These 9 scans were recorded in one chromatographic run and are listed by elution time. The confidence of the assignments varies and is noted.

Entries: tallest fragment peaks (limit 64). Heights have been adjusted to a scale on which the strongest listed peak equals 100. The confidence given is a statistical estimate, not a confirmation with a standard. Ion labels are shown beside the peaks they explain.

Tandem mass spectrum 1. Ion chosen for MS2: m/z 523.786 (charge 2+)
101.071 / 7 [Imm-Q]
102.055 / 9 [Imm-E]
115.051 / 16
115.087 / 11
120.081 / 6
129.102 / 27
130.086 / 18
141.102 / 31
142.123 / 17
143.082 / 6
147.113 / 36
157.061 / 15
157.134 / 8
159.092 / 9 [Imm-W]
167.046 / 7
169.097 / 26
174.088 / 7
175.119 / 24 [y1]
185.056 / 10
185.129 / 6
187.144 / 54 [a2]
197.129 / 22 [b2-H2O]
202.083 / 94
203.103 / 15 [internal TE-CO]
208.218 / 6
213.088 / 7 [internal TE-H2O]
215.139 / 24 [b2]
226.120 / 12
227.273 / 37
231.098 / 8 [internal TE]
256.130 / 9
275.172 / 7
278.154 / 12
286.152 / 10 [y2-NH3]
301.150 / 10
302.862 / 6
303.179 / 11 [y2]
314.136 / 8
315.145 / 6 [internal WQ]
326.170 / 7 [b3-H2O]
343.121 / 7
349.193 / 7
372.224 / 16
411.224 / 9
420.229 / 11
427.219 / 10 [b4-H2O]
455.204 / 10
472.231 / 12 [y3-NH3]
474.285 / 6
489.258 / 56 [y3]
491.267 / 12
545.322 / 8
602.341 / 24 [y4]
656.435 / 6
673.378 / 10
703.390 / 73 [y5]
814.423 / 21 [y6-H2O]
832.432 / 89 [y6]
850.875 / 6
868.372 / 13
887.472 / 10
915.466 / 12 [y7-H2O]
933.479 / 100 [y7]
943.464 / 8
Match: ITETIWQR (99%)
Elemental formula: C47H75N13O14 | Calculated mass: 1045.5556 Da | Share of listed intensity explained: 51% | Bond coverage: 7 of 7

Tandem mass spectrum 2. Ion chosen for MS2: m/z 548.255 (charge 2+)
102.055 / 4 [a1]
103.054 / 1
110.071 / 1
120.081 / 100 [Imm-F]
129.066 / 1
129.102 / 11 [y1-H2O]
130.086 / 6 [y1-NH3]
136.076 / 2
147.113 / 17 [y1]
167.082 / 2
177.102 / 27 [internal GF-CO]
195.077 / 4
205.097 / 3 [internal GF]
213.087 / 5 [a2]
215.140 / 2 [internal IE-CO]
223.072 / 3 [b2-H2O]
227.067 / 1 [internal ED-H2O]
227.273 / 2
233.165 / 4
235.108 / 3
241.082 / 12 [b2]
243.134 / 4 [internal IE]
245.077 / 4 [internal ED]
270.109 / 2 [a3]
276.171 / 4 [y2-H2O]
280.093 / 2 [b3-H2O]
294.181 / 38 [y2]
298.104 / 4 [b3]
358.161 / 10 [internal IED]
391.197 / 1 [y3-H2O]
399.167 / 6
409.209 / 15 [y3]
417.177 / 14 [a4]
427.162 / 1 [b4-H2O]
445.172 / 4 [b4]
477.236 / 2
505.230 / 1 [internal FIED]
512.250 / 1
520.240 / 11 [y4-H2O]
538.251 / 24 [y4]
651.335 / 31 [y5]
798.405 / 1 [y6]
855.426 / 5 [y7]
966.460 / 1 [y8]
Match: EE(-18.01)GFIEDFK (50%) / E(-18.01)EGFIEDFK (40%)

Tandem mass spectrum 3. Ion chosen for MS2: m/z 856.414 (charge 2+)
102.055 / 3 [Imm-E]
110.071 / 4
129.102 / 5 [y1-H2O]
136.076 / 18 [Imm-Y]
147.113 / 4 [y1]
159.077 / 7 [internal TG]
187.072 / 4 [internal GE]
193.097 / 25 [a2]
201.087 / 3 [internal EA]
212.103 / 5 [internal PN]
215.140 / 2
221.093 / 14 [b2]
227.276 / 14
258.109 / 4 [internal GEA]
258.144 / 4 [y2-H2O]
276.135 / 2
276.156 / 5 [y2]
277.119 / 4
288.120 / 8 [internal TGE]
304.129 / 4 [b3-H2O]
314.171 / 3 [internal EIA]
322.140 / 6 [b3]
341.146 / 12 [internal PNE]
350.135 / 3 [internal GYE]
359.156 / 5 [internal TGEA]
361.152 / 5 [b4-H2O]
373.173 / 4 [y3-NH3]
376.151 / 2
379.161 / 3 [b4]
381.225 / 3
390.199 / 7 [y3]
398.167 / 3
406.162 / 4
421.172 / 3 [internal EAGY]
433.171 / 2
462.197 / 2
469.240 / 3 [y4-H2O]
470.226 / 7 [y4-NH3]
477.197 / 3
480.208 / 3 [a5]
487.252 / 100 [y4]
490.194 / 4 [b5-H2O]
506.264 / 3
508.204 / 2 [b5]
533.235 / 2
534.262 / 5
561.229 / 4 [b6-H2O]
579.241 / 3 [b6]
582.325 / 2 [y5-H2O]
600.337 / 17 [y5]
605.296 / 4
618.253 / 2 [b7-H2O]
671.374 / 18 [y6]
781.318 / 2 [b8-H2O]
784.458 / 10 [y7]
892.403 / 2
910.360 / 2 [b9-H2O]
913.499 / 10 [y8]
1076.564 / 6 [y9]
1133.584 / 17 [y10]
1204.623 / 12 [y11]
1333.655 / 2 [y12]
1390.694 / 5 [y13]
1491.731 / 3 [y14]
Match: GYTGEAGYEIALPNEK (99%)
Elemental formula: C76H114N18O27 | Calculated mass: 1710.8101 Da | Share of listed intensity explained: 87% | Bond coverage: 14 of 15

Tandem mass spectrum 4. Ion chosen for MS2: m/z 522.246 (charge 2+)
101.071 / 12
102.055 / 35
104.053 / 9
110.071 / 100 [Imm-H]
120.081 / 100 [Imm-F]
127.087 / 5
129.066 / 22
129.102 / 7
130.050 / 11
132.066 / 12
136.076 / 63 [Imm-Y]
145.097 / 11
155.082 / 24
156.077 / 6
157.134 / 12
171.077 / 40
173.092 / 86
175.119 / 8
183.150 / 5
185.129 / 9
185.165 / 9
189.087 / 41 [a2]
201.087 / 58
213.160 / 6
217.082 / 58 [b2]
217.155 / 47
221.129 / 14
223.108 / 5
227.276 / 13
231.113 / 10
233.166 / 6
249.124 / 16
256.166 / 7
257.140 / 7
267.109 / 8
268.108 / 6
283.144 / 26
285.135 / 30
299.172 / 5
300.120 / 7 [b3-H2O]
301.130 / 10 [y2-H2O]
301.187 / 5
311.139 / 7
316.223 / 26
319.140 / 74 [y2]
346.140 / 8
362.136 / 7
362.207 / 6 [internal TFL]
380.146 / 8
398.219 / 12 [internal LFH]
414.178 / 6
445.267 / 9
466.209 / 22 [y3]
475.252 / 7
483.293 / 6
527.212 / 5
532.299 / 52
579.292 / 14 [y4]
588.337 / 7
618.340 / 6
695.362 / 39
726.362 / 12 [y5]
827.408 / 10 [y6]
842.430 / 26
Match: TDTFLFHY (99%)
Elemental formula: C51H66N10O14 | Calculated mass: 1042.4760 Da | Share of listed intensity explained: 39% | Bond coverage: 5 of 7

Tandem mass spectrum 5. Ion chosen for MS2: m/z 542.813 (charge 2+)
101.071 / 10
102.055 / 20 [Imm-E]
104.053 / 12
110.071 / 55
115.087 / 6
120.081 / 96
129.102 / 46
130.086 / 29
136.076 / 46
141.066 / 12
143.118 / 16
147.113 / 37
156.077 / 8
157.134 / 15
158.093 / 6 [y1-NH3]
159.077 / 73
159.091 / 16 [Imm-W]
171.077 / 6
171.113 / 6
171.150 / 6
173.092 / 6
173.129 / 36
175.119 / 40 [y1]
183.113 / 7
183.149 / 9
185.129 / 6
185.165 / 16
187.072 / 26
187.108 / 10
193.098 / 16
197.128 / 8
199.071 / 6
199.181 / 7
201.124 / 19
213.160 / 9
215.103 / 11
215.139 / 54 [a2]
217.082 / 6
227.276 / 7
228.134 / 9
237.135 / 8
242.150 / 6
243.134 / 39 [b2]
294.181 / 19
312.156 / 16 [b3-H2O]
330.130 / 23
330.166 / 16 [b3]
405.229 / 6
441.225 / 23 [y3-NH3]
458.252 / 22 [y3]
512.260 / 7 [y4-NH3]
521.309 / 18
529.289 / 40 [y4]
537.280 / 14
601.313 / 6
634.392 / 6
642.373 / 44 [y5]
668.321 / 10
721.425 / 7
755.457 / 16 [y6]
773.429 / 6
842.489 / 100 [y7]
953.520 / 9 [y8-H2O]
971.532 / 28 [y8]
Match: IESLLAPWR (99%)
Elemental formula: C51H81N13O13 | Calculated mass: 1083.6077 Da | Share of listed intensity explained: 38% | Bond coverage: 7 of 8

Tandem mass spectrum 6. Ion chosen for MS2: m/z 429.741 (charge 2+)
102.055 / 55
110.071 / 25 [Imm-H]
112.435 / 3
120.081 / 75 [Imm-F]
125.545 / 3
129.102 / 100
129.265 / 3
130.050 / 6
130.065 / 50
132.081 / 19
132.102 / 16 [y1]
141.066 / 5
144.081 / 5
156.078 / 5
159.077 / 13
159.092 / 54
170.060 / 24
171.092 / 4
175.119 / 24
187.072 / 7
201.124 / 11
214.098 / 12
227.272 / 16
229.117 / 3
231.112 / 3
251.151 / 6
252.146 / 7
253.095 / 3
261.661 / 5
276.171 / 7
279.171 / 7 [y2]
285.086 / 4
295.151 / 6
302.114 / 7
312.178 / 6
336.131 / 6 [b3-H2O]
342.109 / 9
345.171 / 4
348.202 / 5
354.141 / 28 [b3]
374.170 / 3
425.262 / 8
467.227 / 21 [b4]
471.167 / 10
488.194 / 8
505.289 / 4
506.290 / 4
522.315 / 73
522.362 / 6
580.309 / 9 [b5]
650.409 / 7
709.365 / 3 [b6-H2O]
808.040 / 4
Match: TDHILFI (40%)

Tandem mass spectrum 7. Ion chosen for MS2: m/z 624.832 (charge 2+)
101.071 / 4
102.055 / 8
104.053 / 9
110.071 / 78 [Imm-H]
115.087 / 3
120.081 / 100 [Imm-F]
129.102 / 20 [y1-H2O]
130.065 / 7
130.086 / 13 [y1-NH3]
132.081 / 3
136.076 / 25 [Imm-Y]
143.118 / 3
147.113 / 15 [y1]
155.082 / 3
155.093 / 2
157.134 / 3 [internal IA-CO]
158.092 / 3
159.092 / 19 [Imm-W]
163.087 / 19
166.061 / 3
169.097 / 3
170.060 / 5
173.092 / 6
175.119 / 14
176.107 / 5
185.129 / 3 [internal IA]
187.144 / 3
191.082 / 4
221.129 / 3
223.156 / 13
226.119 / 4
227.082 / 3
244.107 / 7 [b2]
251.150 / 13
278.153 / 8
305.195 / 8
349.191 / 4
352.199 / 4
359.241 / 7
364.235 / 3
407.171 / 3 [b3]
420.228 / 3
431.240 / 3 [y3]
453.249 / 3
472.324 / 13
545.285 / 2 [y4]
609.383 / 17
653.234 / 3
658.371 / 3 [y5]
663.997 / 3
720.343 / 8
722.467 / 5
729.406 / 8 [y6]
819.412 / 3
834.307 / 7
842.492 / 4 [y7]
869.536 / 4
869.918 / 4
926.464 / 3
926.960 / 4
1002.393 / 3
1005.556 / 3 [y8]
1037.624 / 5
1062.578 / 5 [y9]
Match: WGYIALNHFK (99%)
Elemental formula: C62H85N15O13 | Calculated mass: 1247.6451 Da | Share of listed intensity explained: 54% | Bond coverage: 8 of 9

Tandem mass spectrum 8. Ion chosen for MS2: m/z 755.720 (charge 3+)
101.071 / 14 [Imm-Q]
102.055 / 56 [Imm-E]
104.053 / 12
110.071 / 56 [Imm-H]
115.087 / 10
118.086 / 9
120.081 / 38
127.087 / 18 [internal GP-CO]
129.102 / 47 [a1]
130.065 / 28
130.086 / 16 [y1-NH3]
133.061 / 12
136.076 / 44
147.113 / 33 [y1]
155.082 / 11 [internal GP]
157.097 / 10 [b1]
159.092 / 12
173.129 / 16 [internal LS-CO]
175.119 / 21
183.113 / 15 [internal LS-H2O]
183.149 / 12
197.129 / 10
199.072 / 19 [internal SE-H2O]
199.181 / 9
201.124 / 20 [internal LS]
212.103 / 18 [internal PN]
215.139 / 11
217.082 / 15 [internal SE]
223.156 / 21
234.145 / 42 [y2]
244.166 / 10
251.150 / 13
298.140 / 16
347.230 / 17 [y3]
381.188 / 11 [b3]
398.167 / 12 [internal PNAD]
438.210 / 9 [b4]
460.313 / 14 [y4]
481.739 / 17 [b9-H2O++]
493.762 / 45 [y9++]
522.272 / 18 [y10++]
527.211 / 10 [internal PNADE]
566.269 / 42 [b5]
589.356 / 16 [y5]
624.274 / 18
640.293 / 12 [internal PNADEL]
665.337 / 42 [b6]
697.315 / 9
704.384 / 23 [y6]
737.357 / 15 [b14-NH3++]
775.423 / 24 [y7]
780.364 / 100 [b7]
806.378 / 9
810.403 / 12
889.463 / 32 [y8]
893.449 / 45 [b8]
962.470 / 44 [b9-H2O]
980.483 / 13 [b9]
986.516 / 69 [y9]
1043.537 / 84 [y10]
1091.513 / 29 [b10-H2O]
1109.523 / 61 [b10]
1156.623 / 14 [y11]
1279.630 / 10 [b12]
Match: (+43.01)-ISHGQVDLSELGPNADELLSK (65%)

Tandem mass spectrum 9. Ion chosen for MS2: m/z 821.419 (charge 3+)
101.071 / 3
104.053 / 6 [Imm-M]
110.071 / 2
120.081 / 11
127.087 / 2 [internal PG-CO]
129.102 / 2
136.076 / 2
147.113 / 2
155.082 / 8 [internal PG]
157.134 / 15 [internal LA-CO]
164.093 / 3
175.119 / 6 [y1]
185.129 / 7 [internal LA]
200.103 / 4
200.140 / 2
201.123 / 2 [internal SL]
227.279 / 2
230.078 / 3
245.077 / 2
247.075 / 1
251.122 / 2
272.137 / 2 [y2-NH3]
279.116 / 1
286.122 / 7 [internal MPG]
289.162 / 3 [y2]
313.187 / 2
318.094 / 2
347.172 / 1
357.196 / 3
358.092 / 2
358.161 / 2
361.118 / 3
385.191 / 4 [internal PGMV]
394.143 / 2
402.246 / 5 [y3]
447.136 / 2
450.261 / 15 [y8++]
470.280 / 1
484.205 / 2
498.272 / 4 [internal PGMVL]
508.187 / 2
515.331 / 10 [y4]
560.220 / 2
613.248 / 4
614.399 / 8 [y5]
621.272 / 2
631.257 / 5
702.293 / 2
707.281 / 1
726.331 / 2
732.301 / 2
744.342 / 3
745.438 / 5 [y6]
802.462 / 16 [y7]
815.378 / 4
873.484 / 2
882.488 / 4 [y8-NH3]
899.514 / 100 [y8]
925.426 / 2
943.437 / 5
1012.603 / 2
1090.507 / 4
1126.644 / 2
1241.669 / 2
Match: M(+15.99)IPDADLASLMKQ(+0.98)MPGMVLINR picked at isotope +1 (45%) / MIPDADLASLM(+15.99)KQMPGMVLINR picked at isotope +2 (25%) / MIPDADLASLMKQM(+15.99)PGMVLINR picked at isotope +2 (10%) / M(+15.99)IPDADLASLMKQMPGMVLINR picked at isotope +2 (10%)

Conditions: The enzyme used for digestion was trypsin. Which fragmentation method? HCD.